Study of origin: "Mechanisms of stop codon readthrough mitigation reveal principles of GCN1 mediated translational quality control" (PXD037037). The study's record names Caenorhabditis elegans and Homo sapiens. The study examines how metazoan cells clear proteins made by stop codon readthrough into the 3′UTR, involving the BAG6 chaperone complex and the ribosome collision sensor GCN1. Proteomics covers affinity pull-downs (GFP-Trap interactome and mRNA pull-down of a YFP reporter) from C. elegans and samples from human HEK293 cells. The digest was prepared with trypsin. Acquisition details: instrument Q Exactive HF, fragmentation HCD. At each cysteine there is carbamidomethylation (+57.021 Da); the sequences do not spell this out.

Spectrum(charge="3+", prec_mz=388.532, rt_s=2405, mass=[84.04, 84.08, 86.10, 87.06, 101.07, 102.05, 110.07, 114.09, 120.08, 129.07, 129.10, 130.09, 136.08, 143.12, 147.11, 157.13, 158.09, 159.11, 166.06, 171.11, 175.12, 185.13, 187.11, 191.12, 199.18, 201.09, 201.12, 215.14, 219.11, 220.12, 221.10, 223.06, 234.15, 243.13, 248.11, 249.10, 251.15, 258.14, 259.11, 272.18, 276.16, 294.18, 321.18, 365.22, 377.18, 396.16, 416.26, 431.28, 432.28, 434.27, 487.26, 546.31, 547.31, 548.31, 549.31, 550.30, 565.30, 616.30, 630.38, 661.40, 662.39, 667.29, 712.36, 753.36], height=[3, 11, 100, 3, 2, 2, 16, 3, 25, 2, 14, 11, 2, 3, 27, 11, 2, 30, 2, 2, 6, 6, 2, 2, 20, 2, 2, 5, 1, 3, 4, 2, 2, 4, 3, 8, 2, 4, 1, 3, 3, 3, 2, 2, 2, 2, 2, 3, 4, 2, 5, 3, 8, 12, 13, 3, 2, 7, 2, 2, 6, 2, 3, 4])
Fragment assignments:
y1 +K: 147.11
y2 +F: 294.18
y3 +A: 365.22
y5 +AE: 565.30
y6 +F: 712.36
b2 +SV: 187.11
y1-H2O: 129.10
y1-NH3: 130.09
a2: 159.11
immonium E-H2O: 84.04
immonium K-NH3: 84.08
immonium Q: 101.07
immonium E: 102.05
immonium H: 110.07
immonium F: 120.08
Putative IDs: {"SVQHFAEAFK": 0.99}
PTMs: none
Elemental formula: C54H78N14O15
Theoretical neutral mass: 1162.5771 Da
Bond coverage: 6 of 9
Protein's organism: Homo sapiens
Residues whose order the peaks leave open: S1-V2, Q3-H4, A6-E7